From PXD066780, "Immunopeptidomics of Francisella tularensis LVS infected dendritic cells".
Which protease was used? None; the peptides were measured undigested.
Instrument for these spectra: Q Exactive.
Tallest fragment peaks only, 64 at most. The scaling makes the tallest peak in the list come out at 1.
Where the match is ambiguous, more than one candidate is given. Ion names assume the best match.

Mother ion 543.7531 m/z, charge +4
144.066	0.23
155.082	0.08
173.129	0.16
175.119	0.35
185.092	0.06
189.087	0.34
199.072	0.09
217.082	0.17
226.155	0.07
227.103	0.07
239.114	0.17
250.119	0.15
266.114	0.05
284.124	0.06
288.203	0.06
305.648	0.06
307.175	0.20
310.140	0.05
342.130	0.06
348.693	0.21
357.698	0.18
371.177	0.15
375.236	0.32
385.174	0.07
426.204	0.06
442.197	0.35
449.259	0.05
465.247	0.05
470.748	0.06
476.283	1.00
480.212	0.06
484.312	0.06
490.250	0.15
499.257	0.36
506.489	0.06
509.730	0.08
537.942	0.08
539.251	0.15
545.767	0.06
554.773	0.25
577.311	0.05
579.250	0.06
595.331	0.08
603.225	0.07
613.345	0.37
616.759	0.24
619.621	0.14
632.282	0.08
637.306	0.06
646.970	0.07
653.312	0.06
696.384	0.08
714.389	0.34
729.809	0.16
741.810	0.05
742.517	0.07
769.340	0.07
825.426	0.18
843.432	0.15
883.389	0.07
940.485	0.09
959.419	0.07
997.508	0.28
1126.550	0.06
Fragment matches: {"175.119": "y1+", "288.203": "y2+", "375.236": "y3+", "476.283": "y4+", "613.345": "y5+", "307.175": "y5++", "714.389": "y6+", "357.698": "y6++", "843.432": "y7+", "940.485": "y8+", "470.748": "y8++", "997.508": "y9+", "499.257": "y9++", "1126.550": "y10+", "619.621": "y15+++", "217.082": "b2+", "632.282": "b5+", "769.340": "b6+", "385.174": "b6++", "883.389": "b7+", "442.197": "b7++", "616.759": "b10++", "729.809": "b12++", "595.331": "y5-H2O+", "696.384": "y6-H2O+", "348.693": "y6-H2O++", "825.426": "y7-H2O+", "490.250": "y9-H2O++", "554.773": "y10-H2O++", "199.072": "b2-H2O+", "189.087": "a2+", "539.251": "p-H2O++++", "155.082": "GP internal", "227.103": "PE internal", "239.114": "TH internal", "266.114": "EGP-H2O internal", "284.124": "EGP internal"}
Rank 1: DTVC[+57.0215]RHNYEGPETHTSLR
Conf.: firm
Competing matches: n/a
Modifications: carbamidomethylation on C4
Chemical formula: C89H138N30O32S
Monoisotopic mass: 2170.9814 Da
Precursor mass error: +0.9 ppm
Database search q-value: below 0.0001
Neutral mass: 2170.983 Da
Order taken from the database: D1-T2, C4-R5